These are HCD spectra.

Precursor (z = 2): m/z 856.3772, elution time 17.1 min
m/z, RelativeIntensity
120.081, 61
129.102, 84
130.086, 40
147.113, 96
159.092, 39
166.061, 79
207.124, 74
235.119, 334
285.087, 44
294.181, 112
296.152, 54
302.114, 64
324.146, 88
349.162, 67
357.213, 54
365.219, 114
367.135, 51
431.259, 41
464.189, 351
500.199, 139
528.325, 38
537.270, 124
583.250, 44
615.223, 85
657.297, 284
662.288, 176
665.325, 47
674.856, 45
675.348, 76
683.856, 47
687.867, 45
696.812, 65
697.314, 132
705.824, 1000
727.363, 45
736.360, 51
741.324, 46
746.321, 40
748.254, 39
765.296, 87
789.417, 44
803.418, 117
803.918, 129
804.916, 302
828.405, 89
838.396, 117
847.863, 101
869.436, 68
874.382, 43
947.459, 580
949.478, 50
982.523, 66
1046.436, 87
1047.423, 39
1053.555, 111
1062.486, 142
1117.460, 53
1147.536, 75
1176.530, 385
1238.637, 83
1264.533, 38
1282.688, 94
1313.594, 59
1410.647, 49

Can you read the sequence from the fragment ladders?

Precursor: m/z 856.3772; charge: 2+; neutral mass: 1710.740 Da.

y series, reading in from the C-terminus, initial value water plus a proton (19.018):
y1 147.113: +128.095 = K
y2 294.181: +147.068 = F
y3 365.219: +71.038 = A
y5 537.270: +172.051 = maybe D + G; order not shown
y6 665.325: +128.055 = Q
y7 736.360: +71.035 = A
y9 947.459: +211.099 = maybe N + P; order not shown
y10 1062.486: +115.027 = D
y11 1176.530: +114.044 = N
y12 1313.594: +137.064 = H
y13 1410.647: +97.053 = P
Gap between the last y ion and the whole peptide (MH+): 301.10 = maybe D + W; order not shown

b ions: N-terminus first, starting mass one proton (1.007):
b2 302.114: +301.107 = maybe D + W; order not shown
b 765.296: +463.182 = an open gap
b 1047.423: +282.127 = an open gap

These singly charged ions give only part of the sequence: [301.107 Da]PHND[211.099 Da]AQ[172.051 Da]AFK.

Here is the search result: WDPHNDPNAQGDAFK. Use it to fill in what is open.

WD accounts for the 301.107 gap (calc. 301.106).
PN accounts for the 211.099 gap (calc. 211.096).
GD accounts for the 172.051 gap (calc. 172.048).
The peptide's calculated mass is 1710.739 Da.

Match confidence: confident
Matched peaks:
m/z 120.08: immonium F
m/z 129.10: y1-18
m/z 130.09: y1-17
m/z 147.11: y1
m/z 159.09: immonium W
m/z 207.12: internal PH-28
m/z 235.12: internal PH
m/z 294.18: y2
m/z 302.11: b2
m/z 349.16: internal PHN
m/z 365.22: y3
m/z 367.14: internal HND
m/z 464.19: internal DPHN
m/z 537.27: y5
m/z 583.25: internal PNAQGD
m/z 657.30: y12^2+
m/z 665.33: y6
m/z 697.31: y13-17^2+
m/z 705.82: y13^2+
m/z 736.36: y7
m/z 765.30: b6
m/z 847.86: prec-17^2+
m/z 947.46: y9
m/z 1047.42: b9
m/z 1062.49: y10
m/z 1176.53: y11
m/z 1313.59: y12
m/z 1410.65: y13